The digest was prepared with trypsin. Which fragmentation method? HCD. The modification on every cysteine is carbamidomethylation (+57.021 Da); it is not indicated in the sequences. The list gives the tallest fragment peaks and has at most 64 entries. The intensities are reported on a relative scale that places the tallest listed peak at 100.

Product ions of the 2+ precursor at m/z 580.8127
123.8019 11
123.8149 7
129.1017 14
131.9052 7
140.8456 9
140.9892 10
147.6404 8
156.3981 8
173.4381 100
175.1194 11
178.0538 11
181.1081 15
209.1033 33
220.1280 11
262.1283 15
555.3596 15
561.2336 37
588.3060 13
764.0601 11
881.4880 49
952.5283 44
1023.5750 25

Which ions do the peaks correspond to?
175.12 = y1 +R, 555.36 = y5, 881.49 = y8 +PND, 952.53 = y9 +A, 1023.58 = y10 +A, 209.10 = b2 +HA, 262.13 = b3-H2O, 181.11 = a2

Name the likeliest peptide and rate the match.
HAAPNDAVIPR (confidence 99%)

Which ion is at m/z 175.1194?
The annotation at m/z 175.1194 is y1, which stands for the last residue (R), charge 1+.

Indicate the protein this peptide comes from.
Centrosomal protein of 295 kDa (Cep295, Q8BQ48), residues 1614 to 1624.

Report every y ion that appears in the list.
y1, y5, y8, y9 and y10.